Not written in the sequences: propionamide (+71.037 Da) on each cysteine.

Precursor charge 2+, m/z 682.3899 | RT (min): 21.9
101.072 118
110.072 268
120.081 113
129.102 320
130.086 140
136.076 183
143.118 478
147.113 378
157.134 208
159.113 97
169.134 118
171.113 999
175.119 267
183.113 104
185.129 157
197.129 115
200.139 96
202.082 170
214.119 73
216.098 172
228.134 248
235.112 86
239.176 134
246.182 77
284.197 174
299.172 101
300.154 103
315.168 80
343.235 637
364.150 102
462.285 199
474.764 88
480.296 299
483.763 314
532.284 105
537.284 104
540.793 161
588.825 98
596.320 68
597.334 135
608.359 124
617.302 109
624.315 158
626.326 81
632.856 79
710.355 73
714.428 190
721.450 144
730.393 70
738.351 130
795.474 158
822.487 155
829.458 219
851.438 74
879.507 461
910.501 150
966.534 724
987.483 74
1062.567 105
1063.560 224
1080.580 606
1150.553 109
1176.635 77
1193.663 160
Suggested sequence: VALNSGTLQHPVK
ID confidence: 0.99
Close rivals: none close
Modifications: none
Formula: C60H102N18O18
Bonds covered: 11 of 12
Precursor neutral mass: 1362.765 Da
Termini: one end was not made by the enzyme
Order not shown by the fragments: T7-L8
Ion assignments:
101.072 118 immonium Q
110.072 268 immonium H
120.081 113 ?
129.102 320 y_1-H2O
130.086 140 y_1-NH3
136.076 183 ?
143.118 478 a_2
147.113 378 y_1
157.134 208 int. AL-CO
159.113 97 ?
169.134 118 int. PV-CO
171.113 999 b_2
175.119 267 ?
183.113 104 ?
185.129 157 int. AL
197.129 115 int. PV
200.139 96 int. LN-CO
202.082 170 int. NS
214.119 73 ?
216.098 172 ?
228.134 248 int. LN
235.112 86 ?
239.176 134 ?
246.182 77 y_2
284.197 174 b_3
299.172 101 int. ALN
300.154 103 ?
315.168 80 int. LNS
343.235 637 y_3
364.150 102 ?
462.285 199 y_4-H2O
474.764 88 y_9-H2O^2
480.296 299 y_4
483.763 314 ?
532.284 105 y_10-NH3^2
537.284 104 ?
540.793 161 y_10^2
588.825 98 y_11-NH3^2
596.320 68 ?
597.334 135 y_11^2
608.359 124 y_5
617.302 109 ?
624.315 158 ?
626.326 81 ?
632.856 79 y_12^2
710.355 73 ?
714.428 190 ?
721.450 144 ?
730.393 70 ?
738.351 130 ?
795.474 158 ?
822.487 155 y_7
829.458 219 ?
851.438 74 ?
879.507 461 y_8
910.501 150 ?
966.534 724 y_9
987.483 74 ?
1062.567 105 y_10-H2O
1063.560 224 y_10-NH3
1080.580 606 y_10
1150.553 109 ?
1176.635 77 y_11-NH3
1193.663 160 y_11

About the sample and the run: Digest: trypsin. Instrument | Q Exactive.